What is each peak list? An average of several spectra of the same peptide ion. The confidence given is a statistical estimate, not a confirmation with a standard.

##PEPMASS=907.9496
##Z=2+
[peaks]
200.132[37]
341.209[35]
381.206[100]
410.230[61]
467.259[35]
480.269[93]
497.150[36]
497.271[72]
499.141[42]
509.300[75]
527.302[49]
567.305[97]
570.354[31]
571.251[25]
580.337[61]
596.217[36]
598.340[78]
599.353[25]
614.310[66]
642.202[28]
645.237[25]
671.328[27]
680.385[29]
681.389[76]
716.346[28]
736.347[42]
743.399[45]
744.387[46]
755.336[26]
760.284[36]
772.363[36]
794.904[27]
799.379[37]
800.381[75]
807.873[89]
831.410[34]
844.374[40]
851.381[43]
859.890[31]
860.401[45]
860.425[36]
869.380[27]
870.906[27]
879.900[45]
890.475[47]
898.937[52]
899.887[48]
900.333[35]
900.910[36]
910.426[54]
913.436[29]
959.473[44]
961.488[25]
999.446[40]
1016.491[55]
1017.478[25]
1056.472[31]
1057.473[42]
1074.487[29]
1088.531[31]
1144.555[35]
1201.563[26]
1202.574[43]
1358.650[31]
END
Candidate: ISAGEGVGGAGGAYSYSALK (90%)
Monoisotopic mass: 1813.8846 Da
Ions assigned: b7 at 614.310 | b8 at 671.328 | y17^2 at 772.363 | b10 at 799.379 | y18^2 at 807.873 | y7 at 831.410 | y19^2 at 851.381 | parent-H2O^2 at 898.937 | b12 at 913.436 | y9 at 959.473 | y10-NH3 at 999.446 | y10 at 1016.491 | y10 isotope at 1017.478 | y12 at 1144.555 | y13 at 1201.563

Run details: The sample was obtained from Zea mays. Precursor fragmentation: CID.